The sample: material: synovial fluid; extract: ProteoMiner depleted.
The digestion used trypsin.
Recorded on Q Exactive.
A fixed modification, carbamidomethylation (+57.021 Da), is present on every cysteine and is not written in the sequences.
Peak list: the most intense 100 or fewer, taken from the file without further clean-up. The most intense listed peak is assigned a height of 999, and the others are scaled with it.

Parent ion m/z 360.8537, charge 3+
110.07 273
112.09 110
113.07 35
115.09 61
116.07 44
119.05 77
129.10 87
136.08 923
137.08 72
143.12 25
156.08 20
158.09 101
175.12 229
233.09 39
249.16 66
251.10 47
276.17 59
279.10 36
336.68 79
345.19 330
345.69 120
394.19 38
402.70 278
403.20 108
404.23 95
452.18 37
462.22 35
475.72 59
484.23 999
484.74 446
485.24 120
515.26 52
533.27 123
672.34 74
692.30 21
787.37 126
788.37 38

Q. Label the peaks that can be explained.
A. y1 at 175.12; y2 at 276.17; y3 at 404.23; y4 at 533.27; y5^2+ at 345.19; y6^2+ at 402.70; y7^2+ at 484.23; y1-NH3 at 158.09; y4-H2O at 515.26; y5-NH3 at 672.34; y5-NH3^2+ at 336.68; y7-NH3^2+ at 475.72; b6-H2O at 787.37; b6-H2O^2+ at 394.19; a2 at 249.16; internal-YD-CO at 251.10; internal-YD at 279.10; immonium R-NH3 at 112.09; immonium Y at 136.08; immonium Y isotope at 137.08; y5^2+ isotope at 345.69; y6^2+ isotope at 403.20; y7^2+ isotope at 484.74; y7^2+ 2nd isotope at 485.24; b6-H2O isotope at 788.37

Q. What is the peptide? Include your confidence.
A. IYDREQTR (confidence 99%)

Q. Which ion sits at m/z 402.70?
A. Assignment for m/z 402.70: y6^2+, i.e. the last 6 residues (DREQTR), charge 2+.

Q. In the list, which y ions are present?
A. y1, y2, y3, y4, y5, y6 and y7.

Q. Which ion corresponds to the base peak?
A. The peak at m/z 484.23 is assigned to y7^2+, which represents the last 7 residues (YDREQTR), charge 2+.

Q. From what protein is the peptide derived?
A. Ras GTPase-activating-like protein IQGAP1 (IQGAP1, A0A3Q2HXB2), residues 287 to 294.